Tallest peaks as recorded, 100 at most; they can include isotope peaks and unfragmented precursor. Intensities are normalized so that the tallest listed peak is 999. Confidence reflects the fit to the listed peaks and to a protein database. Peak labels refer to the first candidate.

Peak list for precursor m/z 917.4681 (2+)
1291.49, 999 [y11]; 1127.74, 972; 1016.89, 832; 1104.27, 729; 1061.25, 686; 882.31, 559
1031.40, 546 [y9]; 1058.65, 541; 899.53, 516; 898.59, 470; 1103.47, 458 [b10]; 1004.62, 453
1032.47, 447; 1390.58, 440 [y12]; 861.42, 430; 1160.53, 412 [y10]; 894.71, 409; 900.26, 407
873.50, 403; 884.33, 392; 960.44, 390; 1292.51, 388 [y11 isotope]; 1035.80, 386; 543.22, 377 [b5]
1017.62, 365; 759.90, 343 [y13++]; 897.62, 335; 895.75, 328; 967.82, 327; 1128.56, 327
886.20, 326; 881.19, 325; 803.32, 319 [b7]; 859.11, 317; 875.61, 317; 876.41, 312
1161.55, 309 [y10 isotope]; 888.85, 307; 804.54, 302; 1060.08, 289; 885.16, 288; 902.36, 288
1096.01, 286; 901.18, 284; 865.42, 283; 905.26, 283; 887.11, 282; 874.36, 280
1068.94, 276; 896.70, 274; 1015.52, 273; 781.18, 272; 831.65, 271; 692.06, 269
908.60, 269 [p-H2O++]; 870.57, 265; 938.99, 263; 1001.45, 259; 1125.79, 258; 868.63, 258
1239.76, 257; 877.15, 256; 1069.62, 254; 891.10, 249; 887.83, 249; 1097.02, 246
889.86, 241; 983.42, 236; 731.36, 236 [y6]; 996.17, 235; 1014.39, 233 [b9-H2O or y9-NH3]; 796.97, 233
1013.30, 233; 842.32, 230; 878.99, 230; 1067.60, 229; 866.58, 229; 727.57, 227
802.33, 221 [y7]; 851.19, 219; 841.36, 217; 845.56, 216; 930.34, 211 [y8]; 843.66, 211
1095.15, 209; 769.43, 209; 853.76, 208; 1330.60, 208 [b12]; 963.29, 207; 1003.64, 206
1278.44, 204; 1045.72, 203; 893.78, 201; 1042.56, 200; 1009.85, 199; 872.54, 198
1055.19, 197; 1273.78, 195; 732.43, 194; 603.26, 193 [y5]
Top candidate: SLDKVMETQAQVDELK
Estimated probability: 99%
Could also be: none close
Modified residues: none
Monoisotopic mass: 1832.9190 Da
Intensity explained: 19%
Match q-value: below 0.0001
From protein: Vesicle-associated membrane protein 7 (Vamp7, P70280)
Organism: Mus musculus
Measured neutral mass: 1832.922 Da

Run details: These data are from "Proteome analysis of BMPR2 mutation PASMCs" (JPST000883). The sample material stems from Mus musculus. Sample conditions: material: pulmonary artery smooth muscle cells; genotype: BMPR2 mutant, PERK conditional knockout; treatment: hypoxia. The proteins underwent trypsin digestion. Data were collected on Orbitrap Fusion ETD. Fragments were measured at unit resolution, so match them within 0.5 m/z.